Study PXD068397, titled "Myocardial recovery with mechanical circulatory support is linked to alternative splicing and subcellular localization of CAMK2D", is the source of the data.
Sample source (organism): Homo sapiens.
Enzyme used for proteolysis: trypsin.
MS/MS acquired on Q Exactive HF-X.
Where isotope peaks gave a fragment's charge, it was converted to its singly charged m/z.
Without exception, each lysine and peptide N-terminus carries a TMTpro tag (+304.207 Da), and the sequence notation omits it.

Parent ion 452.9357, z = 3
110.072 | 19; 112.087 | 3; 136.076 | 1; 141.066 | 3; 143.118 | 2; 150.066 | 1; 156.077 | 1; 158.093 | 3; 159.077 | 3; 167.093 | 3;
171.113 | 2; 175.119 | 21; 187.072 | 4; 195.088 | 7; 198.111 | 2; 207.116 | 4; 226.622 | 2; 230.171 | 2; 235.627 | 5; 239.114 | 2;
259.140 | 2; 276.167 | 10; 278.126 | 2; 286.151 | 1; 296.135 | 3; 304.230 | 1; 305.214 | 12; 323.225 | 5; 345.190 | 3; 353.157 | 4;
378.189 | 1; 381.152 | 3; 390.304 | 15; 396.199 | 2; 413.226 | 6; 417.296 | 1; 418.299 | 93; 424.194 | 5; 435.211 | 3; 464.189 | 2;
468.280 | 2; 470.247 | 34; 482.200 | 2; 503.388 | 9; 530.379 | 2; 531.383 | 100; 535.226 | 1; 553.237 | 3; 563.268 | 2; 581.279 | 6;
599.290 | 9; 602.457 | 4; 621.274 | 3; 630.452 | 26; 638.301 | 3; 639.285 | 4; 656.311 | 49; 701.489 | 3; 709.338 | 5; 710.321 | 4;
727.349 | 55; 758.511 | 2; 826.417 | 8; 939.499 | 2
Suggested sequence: LLVAGEGHTR [99%]
PTMs: only the fixed ones
Monoisotopic mass: 1355.7846 Da
Precursor mass error: +0.5 ppm
Explained intensity: 91%
Bonds covered: 9 of 9
From protein: Alanine aminotransferase 1 (GPT, P24298)
Residues: 170-179
Taxon: Homo sapiens
Precursor neutral mass: 1355.785 Da
What each peak is: {"110.072": "immonium H", "112.087": "immonium R-17", "143.118": "int VA-28", "158.093": "y1-17", "159.077": "int GE-28", "167.093": "int GH-28", "171.113": "int VA", "175.119": "y1", "187.072": "int GE", "195.088": "int GH", "198.111": "y3-18^2+", "207.116": "y3^2+", "226.622": "y4-18^2+", "235.627": "y4^2+", "239.114": "int HT", "259.140": "y2-17", "276.167": "y2", "278.126": "int GHT-18", "296.135": "int GHT", "305.214": "whole tag", "381.152": "int GEGH", "390.304": "a1", "396.199": "y3-17", "413.226": "y3", "418.299": "b1", "470.247": "y4", "503.388": "a2", "531.383": "b2", "581.279": "y5-18", "599.290": "y5", "602.457": "a3", "630.452": "b3", "638.301": "y6-18", "639.285": "y6-17", "656.311": "y6", "701.489": "b4", "709.338": "y7-18", "710.321": "y7-17", "727.349": "y7", "758.511": "b5", "826.417": "y8", "939.499": "y9"}